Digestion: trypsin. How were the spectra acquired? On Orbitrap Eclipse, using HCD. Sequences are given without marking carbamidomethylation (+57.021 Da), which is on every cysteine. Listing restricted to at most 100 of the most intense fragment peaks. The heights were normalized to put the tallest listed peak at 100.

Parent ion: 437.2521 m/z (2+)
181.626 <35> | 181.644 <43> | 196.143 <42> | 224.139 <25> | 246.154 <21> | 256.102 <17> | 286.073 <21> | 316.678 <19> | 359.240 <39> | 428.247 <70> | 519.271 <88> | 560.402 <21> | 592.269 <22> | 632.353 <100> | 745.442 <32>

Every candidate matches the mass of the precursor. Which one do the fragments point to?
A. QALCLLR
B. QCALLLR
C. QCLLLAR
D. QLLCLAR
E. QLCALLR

D (QLLCLAR).

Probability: 0.99
Ion assignments: 632.353 -> y5 | 519.271 -> y4 | 428.247 -> precursor-H2O++ | 359.240 -> y3 | 745.442 -> y6 | 224.139 -> b2-H2O | 246.154 -> y2 | 316.678 -> y5++